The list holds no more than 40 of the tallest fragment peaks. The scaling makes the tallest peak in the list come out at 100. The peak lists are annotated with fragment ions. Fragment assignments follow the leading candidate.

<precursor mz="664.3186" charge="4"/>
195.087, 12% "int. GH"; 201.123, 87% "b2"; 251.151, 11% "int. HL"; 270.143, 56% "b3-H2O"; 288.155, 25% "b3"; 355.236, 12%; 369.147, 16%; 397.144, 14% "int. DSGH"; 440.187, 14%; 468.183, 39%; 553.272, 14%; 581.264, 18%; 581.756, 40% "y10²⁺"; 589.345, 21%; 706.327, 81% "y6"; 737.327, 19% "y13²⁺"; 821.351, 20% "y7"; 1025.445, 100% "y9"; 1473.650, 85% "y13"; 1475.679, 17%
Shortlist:
* SLSLSLADSGHLPDVHGFN(+0.98)SYGSHR, probability 90%
Mods: deamidation on N19; Bonds covered: 7 of 24; From protein: Plakophilin-3 (PKP3, Q9Y446); Residues: 283-307; Organism: Homo sapiens; Neutral mass: 2653.245 Da

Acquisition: Material from Homo sapiens was analysed. The proteins were cleaved with trypsin. The data come from LTQ Orbitrap Velos.